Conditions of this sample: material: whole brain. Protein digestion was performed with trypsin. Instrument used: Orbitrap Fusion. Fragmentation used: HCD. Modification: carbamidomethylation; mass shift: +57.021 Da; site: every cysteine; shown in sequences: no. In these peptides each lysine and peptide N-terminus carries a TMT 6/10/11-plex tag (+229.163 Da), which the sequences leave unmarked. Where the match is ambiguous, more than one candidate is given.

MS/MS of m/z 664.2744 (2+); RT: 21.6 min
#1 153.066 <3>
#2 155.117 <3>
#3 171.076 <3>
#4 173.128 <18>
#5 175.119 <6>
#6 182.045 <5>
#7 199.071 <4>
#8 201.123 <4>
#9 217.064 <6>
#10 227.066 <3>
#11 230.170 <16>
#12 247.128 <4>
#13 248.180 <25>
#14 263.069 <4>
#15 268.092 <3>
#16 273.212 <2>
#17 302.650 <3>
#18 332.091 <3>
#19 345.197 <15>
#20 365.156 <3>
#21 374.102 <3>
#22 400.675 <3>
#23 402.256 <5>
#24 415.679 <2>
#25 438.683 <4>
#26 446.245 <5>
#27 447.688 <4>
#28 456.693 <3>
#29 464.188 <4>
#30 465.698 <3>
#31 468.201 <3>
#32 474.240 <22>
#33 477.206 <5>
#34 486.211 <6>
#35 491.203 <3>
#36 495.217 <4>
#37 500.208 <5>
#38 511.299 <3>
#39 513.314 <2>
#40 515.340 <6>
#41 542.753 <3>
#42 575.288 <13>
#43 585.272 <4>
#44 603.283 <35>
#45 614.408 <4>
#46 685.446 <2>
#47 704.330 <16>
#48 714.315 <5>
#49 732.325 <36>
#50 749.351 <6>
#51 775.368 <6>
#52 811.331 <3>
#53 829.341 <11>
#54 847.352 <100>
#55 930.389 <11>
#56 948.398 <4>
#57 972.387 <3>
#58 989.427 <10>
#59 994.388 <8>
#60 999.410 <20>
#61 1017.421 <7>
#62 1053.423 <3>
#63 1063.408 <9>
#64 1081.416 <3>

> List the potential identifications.
* DEEEDM[Oxidation]SLD (prob. 99%)

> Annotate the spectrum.
173.128 internal SL-28
201.123 internal SL
230.170 tag ion
247.128 y2
263.069 internal DM[Oxidation]
345.197 b1
446.245 a2
474.240 b2
575.288 a3
585.272 b3-18
603.283 b3
704.330 a4
714.315 b4-18
732.325 b4
829.341 b5-18
847.352 b5
930.389 b6-64
994.388 b6
1017.421 b7-64
1053.423 a7
1063.408 b7-18
1081.416 b7

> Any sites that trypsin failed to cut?
No missed sites.

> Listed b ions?
b1, b2, b3, b4, b5, b6 and b7.

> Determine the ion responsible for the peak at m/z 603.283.
m/z 603.283 is assigned as b3, that is, the first 3 residues (DEE), charge 1+.

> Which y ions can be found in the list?
y2.